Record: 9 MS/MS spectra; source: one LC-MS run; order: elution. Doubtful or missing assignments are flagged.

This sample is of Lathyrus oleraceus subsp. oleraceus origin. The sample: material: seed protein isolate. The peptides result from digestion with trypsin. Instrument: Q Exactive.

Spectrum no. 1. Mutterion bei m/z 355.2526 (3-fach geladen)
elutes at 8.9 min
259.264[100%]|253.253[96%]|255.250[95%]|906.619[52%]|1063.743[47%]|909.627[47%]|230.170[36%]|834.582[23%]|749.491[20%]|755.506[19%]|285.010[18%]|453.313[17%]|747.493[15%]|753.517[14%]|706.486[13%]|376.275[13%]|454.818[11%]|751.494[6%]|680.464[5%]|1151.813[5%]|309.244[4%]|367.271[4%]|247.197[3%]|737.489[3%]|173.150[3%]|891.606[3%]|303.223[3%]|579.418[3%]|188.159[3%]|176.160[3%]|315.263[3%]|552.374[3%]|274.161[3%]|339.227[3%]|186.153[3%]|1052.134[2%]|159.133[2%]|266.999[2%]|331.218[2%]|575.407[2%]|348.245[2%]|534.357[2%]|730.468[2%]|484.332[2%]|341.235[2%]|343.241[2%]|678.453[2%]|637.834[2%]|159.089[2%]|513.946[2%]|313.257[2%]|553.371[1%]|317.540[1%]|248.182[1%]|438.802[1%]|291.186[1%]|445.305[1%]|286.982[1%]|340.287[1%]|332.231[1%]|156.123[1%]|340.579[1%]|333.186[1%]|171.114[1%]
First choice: unidentified

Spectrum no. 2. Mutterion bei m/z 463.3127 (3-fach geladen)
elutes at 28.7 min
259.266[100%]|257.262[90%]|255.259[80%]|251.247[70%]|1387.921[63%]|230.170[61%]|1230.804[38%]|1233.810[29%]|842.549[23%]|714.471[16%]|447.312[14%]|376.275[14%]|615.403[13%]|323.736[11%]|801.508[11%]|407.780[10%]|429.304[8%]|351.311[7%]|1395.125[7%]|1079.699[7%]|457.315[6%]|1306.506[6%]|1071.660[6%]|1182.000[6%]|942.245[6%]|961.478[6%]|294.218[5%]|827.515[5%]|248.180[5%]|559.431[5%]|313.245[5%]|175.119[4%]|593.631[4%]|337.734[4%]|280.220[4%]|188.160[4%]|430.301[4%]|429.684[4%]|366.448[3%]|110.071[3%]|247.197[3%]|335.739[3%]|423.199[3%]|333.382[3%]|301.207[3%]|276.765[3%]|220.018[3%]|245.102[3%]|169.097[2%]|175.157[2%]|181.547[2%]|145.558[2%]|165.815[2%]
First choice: (+229.16)-K(+229.16)SPAVAK(+229.16) 80%
Matched peaks: y1+ at 376.275 | y2+ at 447.312 | y5+ at 714.471 | y6+ at 801.508 | b1++ at 294.218 | b2++ at 337.734 | b4+ at 842.549 | y2-H2O+ at 429.304 | a1+ at 559.431 | prec+ at 1387.921 | whole tag at 230.170

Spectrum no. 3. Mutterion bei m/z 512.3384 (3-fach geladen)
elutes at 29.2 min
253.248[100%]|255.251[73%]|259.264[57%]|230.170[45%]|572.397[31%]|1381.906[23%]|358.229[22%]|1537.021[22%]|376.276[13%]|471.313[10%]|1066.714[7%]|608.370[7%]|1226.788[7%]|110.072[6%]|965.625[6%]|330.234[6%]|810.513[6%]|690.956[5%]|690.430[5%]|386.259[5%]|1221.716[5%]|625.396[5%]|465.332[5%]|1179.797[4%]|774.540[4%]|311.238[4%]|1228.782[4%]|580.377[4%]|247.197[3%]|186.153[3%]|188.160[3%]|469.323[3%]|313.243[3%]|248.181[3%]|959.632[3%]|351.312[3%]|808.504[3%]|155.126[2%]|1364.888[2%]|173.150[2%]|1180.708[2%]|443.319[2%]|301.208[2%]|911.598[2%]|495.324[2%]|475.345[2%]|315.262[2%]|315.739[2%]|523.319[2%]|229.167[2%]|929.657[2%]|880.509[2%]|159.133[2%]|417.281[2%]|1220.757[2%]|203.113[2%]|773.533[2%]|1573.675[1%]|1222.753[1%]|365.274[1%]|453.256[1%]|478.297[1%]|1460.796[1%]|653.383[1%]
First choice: unassigned

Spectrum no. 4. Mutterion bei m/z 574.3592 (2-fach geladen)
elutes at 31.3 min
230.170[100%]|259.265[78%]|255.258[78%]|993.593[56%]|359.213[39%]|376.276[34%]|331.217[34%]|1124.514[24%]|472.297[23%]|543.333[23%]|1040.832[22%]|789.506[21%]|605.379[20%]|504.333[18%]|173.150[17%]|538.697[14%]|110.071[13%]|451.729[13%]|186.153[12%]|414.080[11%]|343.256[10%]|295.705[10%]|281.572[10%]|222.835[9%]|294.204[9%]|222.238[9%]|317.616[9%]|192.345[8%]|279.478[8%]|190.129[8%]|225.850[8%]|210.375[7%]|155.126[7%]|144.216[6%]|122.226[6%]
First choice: no confident match

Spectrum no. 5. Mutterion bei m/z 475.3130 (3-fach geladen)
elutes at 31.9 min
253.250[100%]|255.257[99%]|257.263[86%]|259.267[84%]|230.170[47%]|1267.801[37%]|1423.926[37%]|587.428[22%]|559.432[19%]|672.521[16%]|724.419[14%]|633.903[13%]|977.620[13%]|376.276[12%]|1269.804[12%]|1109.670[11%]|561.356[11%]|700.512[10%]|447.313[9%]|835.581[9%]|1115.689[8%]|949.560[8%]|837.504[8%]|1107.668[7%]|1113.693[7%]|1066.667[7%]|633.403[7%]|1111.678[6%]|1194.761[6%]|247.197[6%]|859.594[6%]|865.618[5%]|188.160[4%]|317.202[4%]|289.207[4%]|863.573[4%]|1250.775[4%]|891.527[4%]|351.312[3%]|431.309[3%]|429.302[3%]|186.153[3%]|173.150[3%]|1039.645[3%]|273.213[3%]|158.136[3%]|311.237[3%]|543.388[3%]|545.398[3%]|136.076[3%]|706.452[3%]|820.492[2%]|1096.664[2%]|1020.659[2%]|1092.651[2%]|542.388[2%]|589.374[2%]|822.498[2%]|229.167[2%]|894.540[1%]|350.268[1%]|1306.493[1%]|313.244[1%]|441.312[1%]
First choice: (+229.16)-K(+229.16)IYGAGK(+229.16) 30%; alternatively (+229.16)-K(+229.16)IYGGAK(+229.16) 20%
These differ by one swap of neighbours.
Matched peaks under the best match: y1+ at 376.276 | y4+ at 561.356 | y5+ at 724.419 | y6+ at 837.504 | b1+ at 587.428 | b2+ at 700.512 | b3+ at 863.573 | a1+ at 559.432 | a2+ at 672.521 | a3+ at 835.581 | prec+ at 1423.926 | immonium Y at 136.076 | whole tag at 230.170

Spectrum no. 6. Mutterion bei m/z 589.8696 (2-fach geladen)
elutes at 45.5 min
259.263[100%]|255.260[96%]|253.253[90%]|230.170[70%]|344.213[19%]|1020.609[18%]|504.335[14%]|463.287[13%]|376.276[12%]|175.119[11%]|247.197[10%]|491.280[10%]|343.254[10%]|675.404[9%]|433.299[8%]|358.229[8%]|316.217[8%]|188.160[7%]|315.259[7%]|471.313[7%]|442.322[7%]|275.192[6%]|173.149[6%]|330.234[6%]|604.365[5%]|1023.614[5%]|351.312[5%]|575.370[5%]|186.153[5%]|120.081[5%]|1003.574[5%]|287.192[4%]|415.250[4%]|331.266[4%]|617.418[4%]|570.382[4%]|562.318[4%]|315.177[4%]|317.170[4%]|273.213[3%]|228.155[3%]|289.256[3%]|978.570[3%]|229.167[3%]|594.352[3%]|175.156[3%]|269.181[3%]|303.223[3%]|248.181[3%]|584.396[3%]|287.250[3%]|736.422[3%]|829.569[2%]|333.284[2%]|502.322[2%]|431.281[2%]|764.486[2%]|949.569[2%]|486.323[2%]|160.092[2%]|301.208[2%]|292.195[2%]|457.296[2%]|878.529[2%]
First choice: (+229.16)-ANFLGAK(+229.16) 60%
Matched peaks: y1+ at 376.276 | y3+ at 504.335 | y4+ at 617.418 | y5+ at 764.486 | y6+ at 878.529 | b1+ at 301.208 | b2+ at 415.250 | b3+ at 562.318 | b4+ at 675.404 | y3-H2O+ at 486.323 | a1+ at 273.213 | immonium F at 120.081 | whole tag at 230.170

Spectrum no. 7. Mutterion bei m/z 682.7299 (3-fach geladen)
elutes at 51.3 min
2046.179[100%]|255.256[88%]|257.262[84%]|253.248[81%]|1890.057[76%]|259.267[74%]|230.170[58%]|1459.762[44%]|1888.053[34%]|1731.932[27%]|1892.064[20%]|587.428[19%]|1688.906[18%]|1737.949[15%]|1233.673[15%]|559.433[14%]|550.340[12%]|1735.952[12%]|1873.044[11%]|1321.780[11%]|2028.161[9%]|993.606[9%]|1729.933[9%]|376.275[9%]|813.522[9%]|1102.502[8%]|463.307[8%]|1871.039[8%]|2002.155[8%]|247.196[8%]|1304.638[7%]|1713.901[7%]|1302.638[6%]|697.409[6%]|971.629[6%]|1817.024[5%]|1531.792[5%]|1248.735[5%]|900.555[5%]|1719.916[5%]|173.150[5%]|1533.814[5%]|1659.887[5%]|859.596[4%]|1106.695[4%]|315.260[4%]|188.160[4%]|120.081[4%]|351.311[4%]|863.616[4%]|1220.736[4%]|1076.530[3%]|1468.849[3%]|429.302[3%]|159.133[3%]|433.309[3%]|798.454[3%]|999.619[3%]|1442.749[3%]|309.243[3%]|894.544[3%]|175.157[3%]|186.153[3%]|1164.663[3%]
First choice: no reliable match

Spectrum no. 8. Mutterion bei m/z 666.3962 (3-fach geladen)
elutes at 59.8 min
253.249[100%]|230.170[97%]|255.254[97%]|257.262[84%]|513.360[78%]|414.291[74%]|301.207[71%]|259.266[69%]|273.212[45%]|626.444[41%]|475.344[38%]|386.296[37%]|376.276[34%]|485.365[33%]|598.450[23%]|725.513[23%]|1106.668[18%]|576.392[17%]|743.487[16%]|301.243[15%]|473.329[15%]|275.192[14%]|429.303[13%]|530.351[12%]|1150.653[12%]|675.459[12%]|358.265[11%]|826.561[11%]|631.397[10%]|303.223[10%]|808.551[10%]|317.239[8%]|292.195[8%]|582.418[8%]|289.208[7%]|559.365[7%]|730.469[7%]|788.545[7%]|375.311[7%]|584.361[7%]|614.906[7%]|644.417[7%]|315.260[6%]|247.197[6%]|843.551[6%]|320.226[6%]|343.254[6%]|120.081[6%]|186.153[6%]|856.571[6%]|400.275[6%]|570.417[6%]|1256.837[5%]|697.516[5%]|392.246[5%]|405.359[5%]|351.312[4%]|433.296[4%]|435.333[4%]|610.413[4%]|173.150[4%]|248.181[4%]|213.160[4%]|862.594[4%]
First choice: [+229.1629]-AVLLYC[+45.9877]NLLPFVK[+229.1629] 75%
Matched peaks: y1+ at 376.276 | y2+ at 475.344 | b1+ at 301.207 | b2+ at 400.275 | b3+ at 513.360 | b4+ at 626.444 | y1-H2O+ at 358.265 | a1+ at 273.212 | a3+ at 485.365 | a4+ at 598.450 | immonium F at 120.081 | whole tag at 230.170

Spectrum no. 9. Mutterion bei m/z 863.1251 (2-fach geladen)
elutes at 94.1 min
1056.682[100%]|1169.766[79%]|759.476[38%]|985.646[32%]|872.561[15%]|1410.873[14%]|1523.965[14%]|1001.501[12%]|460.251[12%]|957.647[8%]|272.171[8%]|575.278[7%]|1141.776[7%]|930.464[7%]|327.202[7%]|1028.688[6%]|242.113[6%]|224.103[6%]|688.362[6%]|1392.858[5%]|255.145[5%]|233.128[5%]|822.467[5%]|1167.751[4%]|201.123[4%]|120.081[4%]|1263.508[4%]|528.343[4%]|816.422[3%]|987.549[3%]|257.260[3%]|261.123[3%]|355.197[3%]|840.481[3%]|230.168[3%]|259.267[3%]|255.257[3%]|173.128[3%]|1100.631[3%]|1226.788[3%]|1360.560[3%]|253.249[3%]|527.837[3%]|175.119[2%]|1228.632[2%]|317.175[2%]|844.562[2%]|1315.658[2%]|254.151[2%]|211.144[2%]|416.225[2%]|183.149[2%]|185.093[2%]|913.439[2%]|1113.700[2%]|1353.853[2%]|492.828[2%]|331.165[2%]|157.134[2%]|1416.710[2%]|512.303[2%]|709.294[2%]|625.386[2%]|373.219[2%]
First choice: no peptide assigned